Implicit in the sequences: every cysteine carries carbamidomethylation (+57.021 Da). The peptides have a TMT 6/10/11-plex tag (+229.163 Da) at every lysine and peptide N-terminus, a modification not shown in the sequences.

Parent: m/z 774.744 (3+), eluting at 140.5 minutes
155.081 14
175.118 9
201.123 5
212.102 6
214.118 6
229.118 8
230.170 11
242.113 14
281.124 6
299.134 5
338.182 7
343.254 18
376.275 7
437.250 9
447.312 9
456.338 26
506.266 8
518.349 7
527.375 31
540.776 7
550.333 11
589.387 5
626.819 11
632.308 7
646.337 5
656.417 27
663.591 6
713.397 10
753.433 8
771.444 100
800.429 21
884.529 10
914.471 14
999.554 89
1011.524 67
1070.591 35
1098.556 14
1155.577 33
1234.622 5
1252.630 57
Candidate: LLAEDLDAPGSPNSYIVYR
Posterior probability: 99%
PTMs: only the fixed ones
Chemical formula: C102[13C]4H165N24[15N]O33
Calculated monoisotopic mass: 2321.2106 Da
Explained intensity: 93%
Taxon: Felis catus
Order not fixed by the main ion series: none
Assignments:
m/z 771.444: b5
m/z 999.554: b7
m/z 1011.524: y8
m/z 1252.630: y11
m/z 1070.591: b8
m/z 1155.577: y10
m/z 527.375: b3
m/z 656.417: b4
m/z 456.338: b2
m/z 800.429: y6
m/z 343.254: b1
m/z 242.113: internal-PGS
m/z 155.081: internal-PG
m/z 914.471: y7
m/z 1098.556: y9
m/z 230.170: intact tag
m/z 626.819: y11^2+
m/z 550.333: y4
m/z 713.397: y5
m/z 884.529: b6
m/z 437.250: y3
m/z 175.118: y1
m/z 229.118: internal-DL
m/z 506.266: y8^2+
m/z 753.433: b5-18
m/z 338.182: y2
m/z 540.776: y9-18^2+
m/z 212.102: internal-PN
m/z 281.124: internal-SPN-18
m/z 201.123: internal-DL-28
m/z 1234.622: y11-18
m/z 299.134: internal-SPN

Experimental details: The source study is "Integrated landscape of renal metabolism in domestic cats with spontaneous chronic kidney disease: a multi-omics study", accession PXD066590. Taxon: Felis catus. Sample conditions: material: kidney medulla. The proteins were cleaved with trypsin. The mass spectrometer used for acquisition was Orbitrap Fusion Lumos.